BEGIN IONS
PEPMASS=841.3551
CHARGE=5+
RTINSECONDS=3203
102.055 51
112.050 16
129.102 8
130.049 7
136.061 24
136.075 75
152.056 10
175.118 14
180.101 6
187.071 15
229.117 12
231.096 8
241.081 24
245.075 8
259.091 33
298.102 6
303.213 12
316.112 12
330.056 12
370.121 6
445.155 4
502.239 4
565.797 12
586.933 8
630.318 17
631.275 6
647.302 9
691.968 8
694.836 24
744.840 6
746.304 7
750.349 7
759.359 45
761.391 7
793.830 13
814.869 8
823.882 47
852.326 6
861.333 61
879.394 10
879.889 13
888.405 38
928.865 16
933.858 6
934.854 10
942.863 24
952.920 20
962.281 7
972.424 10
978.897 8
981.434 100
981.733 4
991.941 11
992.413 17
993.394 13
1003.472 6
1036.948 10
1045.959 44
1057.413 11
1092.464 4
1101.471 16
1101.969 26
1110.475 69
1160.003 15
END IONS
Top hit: LM(+15.99)KEEIQDEEDDDDYVEEGEEEEEEEEGGLRGEKR - 99%
Modified residues: oxidation on M2 | Calculated monoisotopic mass: 4201.7401 Da | Mass error: -0.2 ppm | Intensity explained: 80% | Protein match: Acidic leucine-rich nuclear phosphoprotein 32 family member E (ANP32E, Q9BTT0) | Location: 221-255 | Measured neutral mass: 4201.739 Da | Order not shown by the fragments: L1-E5, I6-D8, E26-E33
Peak assignments:
- 981.434: y17++
- 136.075: imm(Y)
- 1110.475: y19++
- 861.333: b14++
- 102.055: imm(E)
- 823.882: y14++
- 759.359: y13++
- 1045.959: y18++
- 888.405: y15++
- 259.091: int(EE)
- 1101.969: y19-NH3++
- 241.081: int(EE-H2O)
- 694.836: y12++
- 942.863: b15++
- 952.920: y16++
- 630.318: y11++
- 1101.471: y19-H2O++
- 187.071: int(EG)
- 1160.003: y20++
- 175.118: y1
- 879.889: y15-NH3++
- 229.117: int(VE)
- 303.213: y2
- 316.112: int(EEG)
- 565.797: y10++
- 879.394: y15-H2O++
- 972.424: y17-H2O++
- 1036.948: y18-H2O++
- 647.302: b5
- 231.096: int(EE-CO)
- 814.869: y14-H2O++
- 245.075: int(DE)
- 750.349: y13-H2O++
- 746.304: b12++
- 933.858: b15-H2O++
- 1003.472: b8
- 298.102: int(EEG-H2O)
- 631.275: b10++
- 852.326: b14-H2O++
- 445.155: int(EEGE)
- 502.239: b8++

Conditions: The sample comes from Homo sapiens. The sample: extract: whole proteome; method: triplex SILAC (light/medium/heavy), basic reversed-phase fractionation, Q Exactive; silac mix: light lenalidomide 1 uM, medium lenalidomide 10 uM, heavy DMSO; fraction: A. The peptide ions were fragmented by HCD.